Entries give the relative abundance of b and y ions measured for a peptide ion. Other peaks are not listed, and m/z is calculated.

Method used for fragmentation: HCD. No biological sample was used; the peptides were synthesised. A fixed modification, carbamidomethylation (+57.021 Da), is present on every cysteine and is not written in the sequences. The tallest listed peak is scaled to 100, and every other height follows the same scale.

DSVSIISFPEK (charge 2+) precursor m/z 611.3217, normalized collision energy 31
147.113  42 (y1+);
203.066  31 (b2+);
302.135  16 (b3+);
373.208  100 (y3+);
389.167  21 (b4+);
502.251  5 (b5+);
520.277  27 (y4+);
607.309  57 (y5+);
720.393  90 (y6+);
833.477  36 (y7+);
920.509  98 (y8+);
1019.577  12 (y9+)

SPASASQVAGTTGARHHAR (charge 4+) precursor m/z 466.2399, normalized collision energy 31
175.119  8 (y1+);
185.092  5 (b2+);
256.129  5 (b3+);
343.161  3 (b4+);
402.720  7 (y7++);
414.198  8 (b5+);
453.244  8 (y8++);
501.230  5 (b6+);
503.768  9 (y9++);
520.274  3 (y4+);
532.279  71 (y10++);
567.797  100 (y11++);
617.332  27 (y12++);
629.289  19 (b7+);
681.361  2 (y13++);
728.357  6 (b8+)

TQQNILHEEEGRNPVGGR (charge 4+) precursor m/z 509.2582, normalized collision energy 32
175.119  5 (y1+);
230.114  32 (b2+);
243.145  2 (y5++);
289.162  8 (y3+);
406.728  27 (y8++);
446.217  38 (y12+++);
471.249  16 (y9++);
483.911  25 (y13+++);
485.283  11 (y5+);
521.606  10 (y14+++);
535.771  25 (y10++);
559.620  21 (y15+++);
585.299  3 (b5+);
599.326  6 (y6+);
600.292  75 (y11++);
602.306  21 (y16+++);
644.993  3 (y17+++);
668.821  100 (y12++);
718.350  3 (b12++);
725.363  70 (y13++);
781.905  21 (y14++);
838.927  13 (y15++)

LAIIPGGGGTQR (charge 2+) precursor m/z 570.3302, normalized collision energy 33
175.119  1 (y1+);
185.128  18 (b2+);
298.213  40 (b3+);
365.186  23 (y8++);
411.297  2 (b4+);
421.728  3 (y9++);
575.290  2 (y6+);
632.311  6 (y7+);
729.364  100 (y8+);
842.448  7 (y9+);
955.532  3 (y10+)

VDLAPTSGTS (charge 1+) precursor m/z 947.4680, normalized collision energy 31
207.098  2 (y2+);
215.103  3 (b2+);
328.187  20 (b3+);
351.151  5 (y4+);
399.224  7 (b4+);
452.199  4 (y5+);
496.277  1 (b5+);
549.251  100 (y6+);
597.324  1 (b6+);
620.289  9 (y7+);
684.356  2 (b7+);
842.425  1 (b9+)